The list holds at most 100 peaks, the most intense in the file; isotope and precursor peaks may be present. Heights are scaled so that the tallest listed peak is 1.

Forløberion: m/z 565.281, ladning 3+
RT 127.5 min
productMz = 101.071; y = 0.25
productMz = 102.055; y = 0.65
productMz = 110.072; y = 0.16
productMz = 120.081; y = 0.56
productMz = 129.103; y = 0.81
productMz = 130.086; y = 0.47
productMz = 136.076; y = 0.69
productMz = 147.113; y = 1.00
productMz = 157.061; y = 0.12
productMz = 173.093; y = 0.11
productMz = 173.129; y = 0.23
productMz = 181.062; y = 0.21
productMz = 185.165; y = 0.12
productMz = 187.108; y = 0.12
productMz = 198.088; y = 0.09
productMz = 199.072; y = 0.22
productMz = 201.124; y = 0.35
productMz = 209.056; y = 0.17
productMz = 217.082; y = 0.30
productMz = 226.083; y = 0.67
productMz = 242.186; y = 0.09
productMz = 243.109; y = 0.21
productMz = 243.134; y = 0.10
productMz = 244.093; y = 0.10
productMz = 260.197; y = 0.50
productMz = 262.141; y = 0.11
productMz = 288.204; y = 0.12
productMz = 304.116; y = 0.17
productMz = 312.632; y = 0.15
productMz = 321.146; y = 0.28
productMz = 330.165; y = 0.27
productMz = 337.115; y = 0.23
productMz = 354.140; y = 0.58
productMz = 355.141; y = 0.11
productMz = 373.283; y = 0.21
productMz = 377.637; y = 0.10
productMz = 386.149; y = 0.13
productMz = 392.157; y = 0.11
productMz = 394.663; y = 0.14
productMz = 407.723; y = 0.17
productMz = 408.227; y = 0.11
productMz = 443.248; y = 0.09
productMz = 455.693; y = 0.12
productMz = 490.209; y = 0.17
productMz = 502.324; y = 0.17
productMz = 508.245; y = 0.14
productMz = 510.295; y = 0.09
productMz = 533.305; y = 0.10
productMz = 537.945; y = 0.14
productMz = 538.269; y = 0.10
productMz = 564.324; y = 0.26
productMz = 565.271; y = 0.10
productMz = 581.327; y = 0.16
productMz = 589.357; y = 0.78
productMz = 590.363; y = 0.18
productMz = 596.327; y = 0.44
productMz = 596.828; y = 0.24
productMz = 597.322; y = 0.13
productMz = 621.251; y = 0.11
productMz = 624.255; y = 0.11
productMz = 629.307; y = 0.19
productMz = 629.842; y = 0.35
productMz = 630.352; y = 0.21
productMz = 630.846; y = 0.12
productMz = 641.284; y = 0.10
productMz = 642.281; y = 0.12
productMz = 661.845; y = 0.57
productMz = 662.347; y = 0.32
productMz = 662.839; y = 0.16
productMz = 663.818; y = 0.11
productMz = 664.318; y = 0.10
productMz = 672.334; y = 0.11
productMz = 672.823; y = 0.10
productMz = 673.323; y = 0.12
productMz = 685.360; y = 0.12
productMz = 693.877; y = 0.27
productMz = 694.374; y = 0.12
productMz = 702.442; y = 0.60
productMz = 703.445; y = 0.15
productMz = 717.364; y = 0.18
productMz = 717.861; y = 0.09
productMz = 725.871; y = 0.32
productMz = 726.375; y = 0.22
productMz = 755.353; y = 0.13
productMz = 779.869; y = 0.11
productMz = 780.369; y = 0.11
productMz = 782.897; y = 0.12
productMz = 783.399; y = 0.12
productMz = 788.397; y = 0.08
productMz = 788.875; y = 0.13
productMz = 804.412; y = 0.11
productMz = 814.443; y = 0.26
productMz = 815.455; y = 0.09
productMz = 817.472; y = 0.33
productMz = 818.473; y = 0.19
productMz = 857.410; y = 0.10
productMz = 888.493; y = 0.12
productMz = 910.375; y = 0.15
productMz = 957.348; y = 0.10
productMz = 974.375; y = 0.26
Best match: ENQMRM(ox)ADLSELLK
Probability correct: 95%
Molecular formula: C69H120N20O25S2 | Calculated monoisotopic mass: 1692.8175 Da | Share of listed intensity explained: 64% | Protein: Heme oxygenase 2 (HMOX2, P30519) | Organism: Homo sapiens | Neutral mass: 1692.821 Da
Matched peaks: 147.11: y1, 260.20: y2, 373.28: y3, 502.32: y4, 589.36: y5, 702.44: y6, 817.47: y7, 596.33: y10++, 661.85: y11++, 725.87: y12++, 782.90: y13++, 244.09: b2, 129.10: y1-H2O, 130.09: y1-NH3, 242.19: y2-H2O, 564.32: y10-CH4SO++, 629.84: y11-CH4SO++, 693.88: y12-CH4SO++, 717.36: y12-NH3++, 226.08: b2-H2O, 354.14: b3-H2O, 641.28: b5-H2O, 321.15: b5-H2O++, 394.66: b6-H2O++, 974.38: b8-H2O, 102.06: a1, 173.13: int LS-CO, 199.07: int SE-H2O, 201.12: int LS, 217.08: int SE, 243.11: int NQ, 243.13: int EL, 330.17: int LSE, 443.25: int LSEL, 490.21: int RM(ox)AD, 101.07: Imm-Q, 355.14: b3-H2O M+1, 590.36: y5 M+1, 596.83: y10++ M+1, 662.35: y11++ M+1, 694.37: y12-CH4SO++ M+1, 703.45: y6 M+1, 717.86: y12-NH3++ M+1, 726.38: y12++ M+1, 783.40: y13++ M+1, 818.47: y7 M+1

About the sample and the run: The sample was sourced from Homo sapiens. Sample details: method: Q Exactive, LC-MS/MS. Digestion: trypsin. The fragments were produced by HCD.